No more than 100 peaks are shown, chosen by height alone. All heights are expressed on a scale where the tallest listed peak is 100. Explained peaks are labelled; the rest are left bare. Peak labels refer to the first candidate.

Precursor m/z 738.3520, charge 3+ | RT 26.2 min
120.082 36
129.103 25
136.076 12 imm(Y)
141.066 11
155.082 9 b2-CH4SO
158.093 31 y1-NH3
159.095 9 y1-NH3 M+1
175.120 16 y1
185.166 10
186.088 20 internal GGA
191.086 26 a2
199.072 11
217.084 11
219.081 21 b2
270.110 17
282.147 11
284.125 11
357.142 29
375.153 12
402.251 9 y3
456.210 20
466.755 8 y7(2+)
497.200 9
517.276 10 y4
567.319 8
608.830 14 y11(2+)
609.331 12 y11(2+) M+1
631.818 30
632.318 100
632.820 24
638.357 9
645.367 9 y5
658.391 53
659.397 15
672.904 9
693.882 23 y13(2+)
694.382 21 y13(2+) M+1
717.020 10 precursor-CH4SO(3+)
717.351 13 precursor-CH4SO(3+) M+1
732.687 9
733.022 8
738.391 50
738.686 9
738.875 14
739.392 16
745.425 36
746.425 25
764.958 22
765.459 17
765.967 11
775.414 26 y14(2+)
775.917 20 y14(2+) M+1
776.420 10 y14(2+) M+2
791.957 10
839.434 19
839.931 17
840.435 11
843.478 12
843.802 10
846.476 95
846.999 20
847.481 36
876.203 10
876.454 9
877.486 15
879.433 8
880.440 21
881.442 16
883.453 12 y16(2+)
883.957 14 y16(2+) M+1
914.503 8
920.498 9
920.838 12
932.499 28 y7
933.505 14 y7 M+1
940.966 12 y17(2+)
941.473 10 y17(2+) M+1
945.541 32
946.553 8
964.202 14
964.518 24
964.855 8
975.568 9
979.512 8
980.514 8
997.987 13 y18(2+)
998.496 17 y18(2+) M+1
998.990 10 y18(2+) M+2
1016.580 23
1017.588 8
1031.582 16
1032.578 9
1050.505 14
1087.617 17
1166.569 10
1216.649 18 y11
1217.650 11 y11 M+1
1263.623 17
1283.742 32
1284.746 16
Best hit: M(+15.99)ANDSEYGLGGAVWTKDINR
Match probability: 99%
Other candidates: none
Modified residues: oxidation on M1; Formula: C94H145N27O33S; Monoisotopic mass: 2212.0219 Da; Precursor error: +5.5 ppm; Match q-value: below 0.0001; Source protein: Aldehyde dehydrogenase B (DEACI_0771, A0A8S0WW96); Residues: 407-426; Residues the ladder does not order: M1-A2, S5-E6, G8-L9, G10-V13, W14-T15, I18-N19

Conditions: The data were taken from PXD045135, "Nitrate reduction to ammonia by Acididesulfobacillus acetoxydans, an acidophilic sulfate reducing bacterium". The sample was prepared from Acididesulfobacillus acetoxydans. Sample conditions: strain: DSM 29876; material: cells; medium: anoxic basal medium with glycerol and yeast extract; time: mid-exponential phase; treatment: sulfate as electron acceptor (20 mM sulfate). Digested with trypsin. The peptide ions were fragmented by HCD; the mass spectrometer was Orbitrap Exploris 480.